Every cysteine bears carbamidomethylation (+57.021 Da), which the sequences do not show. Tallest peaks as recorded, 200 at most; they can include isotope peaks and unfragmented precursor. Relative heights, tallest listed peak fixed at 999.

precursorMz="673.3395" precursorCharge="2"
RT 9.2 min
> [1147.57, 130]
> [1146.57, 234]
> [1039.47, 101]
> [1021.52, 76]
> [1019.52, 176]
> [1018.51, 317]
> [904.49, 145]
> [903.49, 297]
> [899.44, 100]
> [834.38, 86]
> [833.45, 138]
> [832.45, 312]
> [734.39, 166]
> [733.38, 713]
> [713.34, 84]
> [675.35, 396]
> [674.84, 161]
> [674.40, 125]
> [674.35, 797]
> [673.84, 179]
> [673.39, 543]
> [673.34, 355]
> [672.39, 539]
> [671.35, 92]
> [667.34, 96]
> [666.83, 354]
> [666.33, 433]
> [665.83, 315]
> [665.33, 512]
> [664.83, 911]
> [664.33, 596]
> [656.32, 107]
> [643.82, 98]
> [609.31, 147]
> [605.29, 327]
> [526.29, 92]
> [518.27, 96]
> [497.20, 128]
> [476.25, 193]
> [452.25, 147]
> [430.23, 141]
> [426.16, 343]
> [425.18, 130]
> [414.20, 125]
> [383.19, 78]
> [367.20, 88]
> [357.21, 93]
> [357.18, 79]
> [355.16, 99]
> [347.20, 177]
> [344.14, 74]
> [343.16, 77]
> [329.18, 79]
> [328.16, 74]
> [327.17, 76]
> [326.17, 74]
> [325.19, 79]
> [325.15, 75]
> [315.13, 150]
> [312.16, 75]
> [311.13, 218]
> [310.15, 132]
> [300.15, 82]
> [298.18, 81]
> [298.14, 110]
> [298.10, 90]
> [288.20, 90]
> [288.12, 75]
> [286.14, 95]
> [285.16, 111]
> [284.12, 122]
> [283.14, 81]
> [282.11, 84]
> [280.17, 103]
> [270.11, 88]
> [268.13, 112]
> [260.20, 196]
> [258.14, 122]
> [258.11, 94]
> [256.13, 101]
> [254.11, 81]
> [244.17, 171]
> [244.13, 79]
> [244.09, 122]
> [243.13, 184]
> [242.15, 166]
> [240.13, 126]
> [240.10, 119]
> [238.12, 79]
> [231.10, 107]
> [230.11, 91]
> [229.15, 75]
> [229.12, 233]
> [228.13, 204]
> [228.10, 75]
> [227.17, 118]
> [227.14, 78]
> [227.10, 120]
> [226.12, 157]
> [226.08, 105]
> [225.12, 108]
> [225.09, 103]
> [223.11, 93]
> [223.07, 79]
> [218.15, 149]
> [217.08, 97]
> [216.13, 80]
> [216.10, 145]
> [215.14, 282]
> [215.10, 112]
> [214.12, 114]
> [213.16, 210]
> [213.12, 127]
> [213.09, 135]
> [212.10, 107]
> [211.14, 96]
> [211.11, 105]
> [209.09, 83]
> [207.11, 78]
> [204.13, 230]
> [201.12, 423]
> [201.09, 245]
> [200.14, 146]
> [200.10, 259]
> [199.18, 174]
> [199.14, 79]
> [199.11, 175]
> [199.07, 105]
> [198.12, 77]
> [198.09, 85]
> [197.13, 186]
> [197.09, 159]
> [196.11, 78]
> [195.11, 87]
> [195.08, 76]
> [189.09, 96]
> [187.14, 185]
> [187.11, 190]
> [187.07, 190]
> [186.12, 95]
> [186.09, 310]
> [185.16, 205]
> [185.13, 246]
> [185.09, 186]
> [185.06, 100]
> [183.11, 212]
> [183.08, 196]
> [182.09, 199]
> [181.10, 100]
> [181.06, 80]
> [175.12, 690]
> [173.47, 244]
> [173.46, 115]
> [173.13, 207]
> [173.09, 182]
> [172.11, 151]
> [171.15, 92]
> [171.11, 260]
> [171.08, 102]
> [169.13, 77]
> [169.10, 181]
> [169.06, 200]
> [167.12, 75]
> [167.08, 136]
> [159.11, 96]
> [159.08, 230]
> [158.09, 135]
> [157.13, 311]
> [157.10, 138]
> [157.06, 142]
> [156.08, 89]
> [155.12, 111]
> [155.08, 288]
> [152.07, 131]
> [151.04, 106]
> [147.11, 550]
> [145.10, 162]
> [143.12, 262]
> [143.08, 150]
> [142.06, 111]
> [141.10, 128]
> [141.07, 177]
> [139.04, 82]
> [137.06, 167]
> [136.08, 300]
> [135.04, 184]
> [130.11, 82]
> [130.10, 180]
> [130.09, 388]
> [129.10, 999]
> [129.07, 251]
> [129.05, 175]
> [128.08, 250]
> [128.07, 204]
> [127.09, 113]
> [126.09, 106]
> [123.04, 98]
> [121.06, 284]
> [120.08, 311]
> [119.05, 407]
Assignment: QAQDAVKEEATR
Conf.: 99%
PTMs: none
Molecular formula: C54H92N18O22
Intensity explained: 28%
Observed mass: 1344.664 Da
Order not fixed by the main ion series: A10-T11
Ions assigned:
- y1 +R, 175.12
- y3 +AT, 347.20
- y4 +E, 476.25
- y5 +E, 605.29
- y6 +K, 733.38
- y6++, 367.20
- y7 +V, 832.45
- y8 +A, 903.49
- y8++, 452.25
- y9 +D, 1018.51
- y10 +Q, 1146.57
- y11++ +A, 609.31
- b2 +QA, 200.10
- b3 +Q, 328.16
- y1-NH3, 158.09
- b2-H2O, 182.09
- b2-NH3, 183.08
- b3-H2O, 310.15
- b3-NH3, 311.13
- b4-H2O, 425.18
- b4-NH3, 426.16
- b5-NH3, 497.20
- a2, 172.11
- precursor-H2O++, 664.33
- precursor-NH3++, 664.83
- precursor++, 673.34
- internal-DAV, 286.14
- internal-AQD, 315.13
- internal-VKE, 357.21
- internal-QDAV, 414.20
- precursor-NH3++ isotope, 665.33
- precursor-NH3++ 2nd isotope, 665.83
- precursor-NH3++ 3rd isotope, 666.33
- precursor++ isotope, 673.84
- y6 isotope, 734.39
- y7 isotope, 833.45
- y8 isotope, 904.49
- y9 isotope, 1019.52
- y10 isotope, 1147.57

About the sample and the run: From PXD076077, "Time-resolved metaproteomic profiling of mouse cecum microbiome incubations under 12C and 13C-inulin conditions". Peptides were produced with trypsin as the protease. For these measurements the instrument was Orbitrap Fusion and fragmentation was done by HCD.